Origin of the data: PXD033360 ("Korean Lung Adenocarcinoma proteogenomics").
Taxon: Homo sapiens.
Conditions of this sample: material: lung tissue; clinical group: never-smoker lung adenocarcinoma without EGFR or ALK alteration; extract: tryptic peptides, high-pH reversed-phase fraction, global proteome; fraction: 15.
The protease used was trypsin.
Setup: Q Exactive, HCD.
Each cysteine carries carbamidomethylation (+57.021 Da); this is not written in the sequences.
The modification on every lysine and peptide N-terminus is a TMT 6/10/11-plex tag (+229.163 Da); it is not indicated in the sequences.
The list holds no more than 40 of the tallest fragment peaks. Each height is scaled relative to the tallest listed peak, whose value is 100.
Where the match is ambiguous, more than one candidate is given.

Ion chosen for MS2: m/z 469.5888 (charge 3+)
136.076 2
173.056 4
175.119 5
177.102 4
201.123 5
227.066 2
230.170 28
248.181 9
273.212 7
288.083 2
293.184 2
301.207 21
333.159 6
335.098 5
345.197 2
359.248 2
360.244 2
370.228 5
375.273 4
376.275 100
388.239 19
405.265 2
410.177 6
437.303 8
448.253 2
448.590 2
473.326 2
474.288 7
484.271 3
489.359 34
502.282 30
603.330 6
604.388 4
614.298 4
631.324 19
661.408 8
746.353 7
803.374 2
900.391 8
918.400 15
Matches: {"ASNEDGDIK": "99%"}
Modifications: only the fixed ones | Formula: C53[13C]8H101N13[15N]2O22 | Calculated mass: 1405.7455 Da | Explained intensity: 83% | Backbone bonds with an ion: 8 of 8 | Order not fixed by the main ion series: none
Ion assignments: y1 = 376.275, y2 = 489.359, y3 = 604.388, y4 = 661.408, b1 = 301.207, b2 = 388.239, b3 = 502.282, b4 = 631.324, b5 = 746.353, b6 = 803.374, b7 = 918.400, y1-NH3 = 359.248, b2-H2O = 370.228, b3-H2O = 484.271, b4-NH3 = 614.298, b7-H2O = 900.391, a1 = 273.212, a2 = 360.244, a3 = 474.288, a4 = 603.330, internal DG = 173.056, internal DGD = 288.083, tag ion = 230.170